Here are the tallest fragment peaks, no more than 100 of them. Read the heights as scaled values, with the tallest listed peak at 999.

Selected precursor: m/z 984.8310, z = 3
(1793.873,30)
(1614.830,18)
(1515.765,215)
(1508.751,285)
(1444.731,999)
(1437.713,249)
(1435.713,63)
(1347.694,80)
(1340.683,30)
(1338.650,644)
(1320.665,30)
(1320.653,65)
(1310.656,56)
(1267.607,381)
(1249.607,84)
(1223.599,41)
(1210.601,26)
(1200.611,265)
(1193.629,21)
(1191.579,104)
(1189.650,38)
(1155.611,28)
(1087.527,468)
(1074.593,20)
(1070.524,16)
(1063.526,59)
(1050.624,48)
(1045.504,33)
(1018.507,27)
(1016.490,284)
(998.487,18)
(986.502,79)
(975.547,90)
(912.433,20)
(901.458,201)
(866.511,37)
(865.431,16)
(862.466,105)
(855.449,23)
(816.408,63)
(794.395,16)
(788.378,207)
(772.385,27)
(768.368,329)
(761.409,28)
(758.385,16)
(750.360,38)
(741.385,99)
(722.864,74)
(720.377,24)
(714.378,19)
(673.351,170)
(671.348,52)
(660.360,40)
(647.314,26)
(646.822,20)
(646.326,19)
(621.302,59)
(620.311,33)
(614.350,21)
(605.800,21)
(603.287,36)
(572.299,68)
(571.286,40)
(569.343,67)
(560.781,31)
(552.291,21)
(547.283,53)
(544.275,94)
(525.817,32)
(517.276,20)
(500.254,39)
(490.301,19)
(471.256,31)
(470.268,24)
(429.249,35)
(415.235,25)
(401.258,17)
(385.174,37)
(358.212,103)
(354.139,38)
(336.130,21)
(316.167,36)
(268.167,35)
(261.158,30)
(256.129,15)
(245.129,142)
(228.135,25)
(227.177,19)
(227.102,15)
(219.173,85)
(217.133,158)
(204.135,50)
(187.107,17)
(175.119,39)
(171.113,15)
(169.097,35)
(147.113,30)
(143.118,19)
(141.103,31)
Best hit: ESHPGLFPPTFGAVAPFLADLDTTD(-h2o)GLGK
Confidence: 0.75
Close rivals: ESHPGLFPPTFGAVAPFLADLDTT(-h2o)DGLGK (0.10); something else (0.15)
The site of the modification is ambiguous.
Source protein: Nidogen-1 (NID1, P14543)
Position in protein: 91-119
Species: Homo sapiens
Precursor neutral mass: 2951.471 Da
Fragment matches under the best match: 141.103 [internal AP-CO], 143.118 [internal GL-CO], 147.113 [y1], 169.097 [internal AP], 171.113 [internal GL], 187.107 [y2-NH3], 204.135 [y2], 217.133 [internal FP-CO], 228.135 [internal GAV], 245.129 [internal FP], 261.158 [internal LF], 268.167 [internal PGL], 316.167 [internal APF], 336.130 [b3-H2O], 354.139 [b3], 358.212 [internal LFP], 415.235 [internal PGLF], 429.249 [internal APFL], 471.256 [y5], 500.254 [internal PPTFG], 544.275 [y11²⁺], 571.286 [internal PPTFGA], 572.299 [y6], 603.287 [b6-H2O], 605.800 [b11²⁺], 621.302 [b6], 673.351 [y7], 722.864 [y14²⁺], 750.360 [b7-H2O], 758.385 [y15²⁺], 768.368 [b7], 788.378 [y8], 794.395 [b16-H2O²⁺], 865.431 [b8], 901.458 [y9], 998.487 [y10-H2O], 1016.490 [y10], 1045.504 [b10-H2O], 1063.526 [b10], 1087.527 [y11], 1200.611 [y12], 1210.601 [b11], 1249.607 [b12-H2O], 1267.607 [b12], 1310.656 [a13], 1320.653 [b13-H2O], 1338.650 [b13], 1347.694 [y13], 1437.713 [b14], 1444.731 [y14], 1508.751 [b15], 1515.765 [y15], 1614.830 [y16]

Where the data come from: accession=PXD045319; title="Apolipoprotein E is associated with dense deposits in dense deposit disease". Derived from Homo sapiens. Conditions of this sample: material: laser-microdissected glomeruli (FFPE kidney biopsy); clinical group: C3 glomerulonephritis. Digestion: trypsin.